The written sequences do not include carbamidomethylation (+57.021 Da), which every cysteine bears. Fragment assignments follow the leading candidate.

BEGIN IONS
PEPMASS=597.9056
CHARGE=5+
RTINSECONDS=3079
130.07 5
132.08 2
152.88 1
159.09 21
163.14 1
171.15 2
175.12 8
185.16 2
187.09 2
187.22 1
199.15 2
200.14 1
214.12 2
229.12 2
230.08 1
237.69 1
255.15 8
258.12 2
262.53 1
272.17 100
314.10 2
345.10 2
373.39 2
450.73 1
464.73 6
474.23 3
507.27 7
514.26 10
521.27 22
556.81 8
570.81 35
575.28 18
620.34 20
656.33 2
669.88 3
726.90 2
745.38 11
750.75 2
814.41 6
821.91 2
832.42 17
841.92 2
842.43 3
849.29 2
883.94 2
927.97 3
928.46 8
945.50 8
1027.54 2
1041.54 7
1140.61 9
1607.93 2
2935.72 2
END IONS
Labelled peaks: 175.12: y1 +R | 272.17: y2 +P | 474.23: y4 +SD | 575.28: y5 +T | 745.38: y7 +GL | 832.42: y8 +S | 945.50: y9 +L | 229.12: b2 +ID | 928.46: b8 | 464.73: b8^2+ | 1041.54: b9 +L | 521.27: b9^2+ | 1140.61: b10 +V | 570.81: b10^2+ | 620.34: b11^2+ +V | 669.88: b12^2+ +V | 726.90: b13^2+ +N | 841.92: b15^2+ +DD | 927.97: b17^2+ +TA | 255.15: y2-NH3 | 814.41: y8-H2O | 883.94: b16-NH3^2+ | 171.15: int. VV-CO | 199.15: int. VV | 214.12: int. VN | 230.08: int. ND | 258.12: int. AW | 345.10: int. NDD | 159.09: imm. W | 842.43: b15^2+ 13C
Likeliest peptide: IDKSHEFALVVVNDDTAWLSGLTSDPR [99%]
Calculated monoisotopic mass: 2984.4880 Da
Mass error: +1.2 ppm
Explained intensity: 84%
Backbone bonds with an ion: 16 of 26
Source protein: BRISC and BRCA1-A complex member 1 (BABAM1, Q9NWV8)
Precursor neutral mass: 2984.492 Da

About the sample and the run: The biological source of the sample is Homo sapiens. enzyme=trypsin. Fragmentation type: HCD.